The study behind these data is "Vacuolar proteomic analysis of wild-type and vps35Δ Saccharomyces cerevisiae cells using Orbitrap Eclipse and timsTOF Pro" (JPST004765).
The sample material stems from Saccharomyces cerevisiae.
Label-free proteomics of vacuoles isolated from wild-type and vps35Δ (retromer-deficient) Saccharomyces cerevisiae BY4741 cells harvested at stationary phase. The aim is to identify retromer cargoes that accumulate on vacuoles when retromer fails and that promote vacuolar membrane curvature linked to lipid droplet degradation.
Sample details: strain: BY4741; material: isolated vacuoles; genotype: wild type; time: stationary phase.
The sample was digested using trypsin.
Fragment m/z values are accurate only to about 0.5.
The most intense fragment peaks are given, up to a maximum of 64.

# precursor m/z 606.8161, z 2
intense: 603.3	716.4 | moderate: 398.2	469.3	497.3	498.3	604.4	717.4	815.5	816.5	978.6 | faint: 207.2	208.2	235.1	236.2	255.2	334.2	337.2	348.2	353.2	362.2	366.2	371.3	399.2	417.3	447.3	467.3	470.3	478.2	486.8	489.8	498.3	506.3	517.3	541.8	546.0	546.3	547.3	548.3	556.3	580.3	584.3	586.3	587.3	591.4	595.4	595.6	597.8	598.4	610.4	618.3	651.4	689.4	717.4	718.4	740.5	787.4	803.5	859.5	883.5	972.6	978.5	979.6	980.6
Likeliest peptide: YAYVLGELER, secure, 99%
PTMs: none
Monoisotopic mass: 1211.6186 Da
Error: -0.8 ppm
Matched intensity: 67%
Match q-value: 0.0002
Protein match: NADPH dehydrogenase 2 (OYE2, Q03558)
Protein positions: 266-275
Taxon: Saccharomyces cerevisiae
Precursor neutral mass: 1211.618 Da
Termini: one end was not made by the enzyme
Ion assignments: y5 at 603.3; y6 at 716.4; y7 at 815.5; b3 at 398.2; y5 M+1 at 604.4; a4 at 469.3; b4 at 497.3; y8 at 978.6; y7 M+1 at 816.5; b2 at 235.1; y8 M+1 at 979.6; y5-17 at 586.3; y3 at 417.3; b5 at 610.4; a2 at 207.2; y6 M+1 at 717.4; y5-17 M+1 at 587.3; y4 at 546.3